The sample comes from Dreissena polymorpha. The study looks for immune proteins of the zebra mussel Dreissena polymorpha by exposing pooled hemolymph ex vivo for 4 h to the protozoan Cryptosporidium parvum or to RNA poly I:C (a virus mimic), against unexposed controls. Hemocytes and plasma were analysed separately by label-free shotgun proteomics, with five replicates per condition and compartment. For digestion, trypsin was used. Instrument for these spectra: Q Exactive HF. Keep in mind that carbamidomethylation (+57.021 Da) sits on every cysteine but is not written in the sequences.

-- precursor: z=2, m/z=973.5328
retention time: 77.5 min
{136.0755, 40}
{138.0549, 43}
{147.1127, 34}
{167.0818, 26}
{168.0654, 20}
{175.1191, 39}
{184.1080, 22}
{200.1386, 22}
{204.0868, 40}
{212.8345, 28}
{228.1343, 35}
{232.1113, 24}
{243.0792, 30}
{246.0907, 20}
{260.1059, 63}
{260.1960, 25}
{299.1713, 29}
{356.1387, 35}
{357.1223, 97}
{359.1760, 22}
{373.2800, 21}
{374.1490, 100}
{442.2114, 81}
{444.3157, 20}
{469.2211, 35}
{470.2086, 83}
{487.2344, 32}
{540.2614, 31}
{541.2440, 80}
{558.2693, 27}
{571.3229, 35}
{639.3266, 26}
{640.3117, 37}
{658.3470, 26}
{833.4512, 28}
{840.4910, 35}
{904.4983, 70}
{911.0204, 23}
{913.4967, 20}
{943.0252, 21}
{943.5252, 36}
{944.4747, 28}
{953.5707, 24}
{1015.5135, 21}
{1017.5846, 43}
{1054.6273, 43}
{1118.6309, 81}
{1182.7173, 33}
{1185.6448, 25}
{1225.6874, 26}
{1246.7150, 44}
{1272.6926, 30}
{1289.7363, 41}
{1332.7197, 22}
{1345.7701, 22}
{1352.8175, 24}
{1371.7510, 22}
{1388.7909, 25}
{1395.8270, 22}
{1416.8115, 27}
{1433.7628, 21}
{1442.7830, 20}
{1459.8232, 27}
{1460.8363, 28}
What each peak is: y1 +K = 147.1127; y2 +I = 260.1960; y3 +L = 373.2800; y4 +A = 444.3157; y8 = 833.4512; y9 +A = 904.4983; y10 +I = 1017.5846; y11 +T = 1118.6309; y12 +K(carb) = 1289.7363; y13 +V = 1388.7909; y14 +A = 1459.8232; b2 +QM = 260.1059; b3 +N = 374.1490; b4 +I = 487.2344; b5 +A = 558.2693; y9-CH4SO = 840.4910; y10-CH4SO = 953.5707; y11-CH4SO = 1054.6273; y12-NH3 = 1272.6926; y13-NH3 = 1371.7510; y14-CH4SO = 1395.8270; y14-NH3 = 1442.7830; b2-NH3 = 243.0792; b3-H2O = 356.1387; b3-NH3 = 357.1223; b4-H2O = 469.2211; b4-NH3 = 470.2086; b5-H2O = 540.2614; b5-NH3 = 541.2440; b6-H2O = 639.3266; b6-NH3 = 640.3117; a2 = 232.1113; NI-CO internal = 200.1386; NI internal = 228.1343; MN internal = 246.0907; NIA internal = 299.1713; MNI internal = 359.1760; y14+i = 1460.8363
ID: QMNIAVK(carb)TIANM(ox)GAALIK
Confidence: 0.90
Competing matches: -
Mods: carbamylation on K7 and oxidation on M12 | Theoretical neutral mass: 1945.0489 Da | Precursor error: +1.1 ppm | Matched intensity: 65% | Bonds covered: 13 of 17 | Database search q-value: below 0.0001 | Observed mass: 1945.051 Da